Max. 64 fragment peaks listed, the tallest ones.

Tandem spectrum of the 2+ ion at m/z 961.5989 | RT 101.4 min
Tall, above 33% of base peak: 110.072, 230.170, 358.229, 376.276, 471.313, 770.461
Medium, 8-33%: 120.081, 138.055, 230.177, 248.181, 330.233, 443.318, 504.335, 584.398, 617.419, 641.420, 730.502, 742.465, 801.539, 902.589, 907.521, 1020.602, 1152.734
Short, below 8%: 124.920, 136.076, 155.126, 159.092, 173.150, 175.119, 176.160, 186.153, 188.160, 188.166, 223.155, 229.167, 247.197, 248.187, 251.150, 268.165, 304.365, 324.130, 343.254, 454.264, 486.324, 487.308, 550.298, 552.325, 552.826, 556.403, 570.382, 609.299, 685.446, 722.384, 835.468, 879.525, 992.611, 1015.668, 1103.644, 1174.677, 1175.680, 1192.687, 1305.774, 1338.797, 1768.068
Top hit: (+229.16)-QLLGEHLTAILQK(+229.16) (prob. 0.99)
Calculated mass: 1921.1766 Da | Mass error: +3.4 ppm | Backbone bonds with an ion: 12 of 12 | Order not fixed by the main ion series: none
Annotation:
- 110.072: H immonium
- 223.155: int(HL-CO)
- 230.170: intact tag
- 251.150: int(HL)
- 324.130: int(GEH)
- 330.233: a1
- 358.229: b1
- 376.276: y1
- 443.318: a2
- 454.264: b6^2
- 471.313: b2
- 486.324: y2-H2O
- 487.308: y2-NH3
- 504.335: y2
- 552.325: b8-H2O^2
- 552.826: b8-H2O^2 13C
- 556.403: a3
- 584.398: b3
- 617.419: y3
- 641.420: b4
- 730.502: y4
- 742.465: a5
- 770.461: b5
- 801.539: y5
- 879.525: a6
- 902.589: y6
- 907.521: b6
- 992.611: a7
- 1015.668: y7
- 1020.602: b7
- 1103.644: b8-H2O
- 1152.734: y8
- 1174.677: b9-H2O
- 1175.680: b9-H2O 13C
- 1192.687: b9
- 1305.774: b10
- 1338.797: y10

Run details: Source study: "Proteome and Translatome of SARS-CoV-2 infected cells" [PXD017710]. The sample was taken from Homo sapiens. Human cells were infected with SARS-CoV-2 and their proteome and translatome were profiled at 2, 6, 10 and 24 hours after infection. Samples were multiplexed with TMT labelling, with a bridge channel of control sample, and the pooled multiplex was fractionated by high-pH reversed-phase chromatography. Recorded for this sample: run type: fraction series; material: cells; fraction: 8. The digest was prepared with trypsin. Spectra were acquired by HCD fragmentation; the instrument was Q Exactive HF.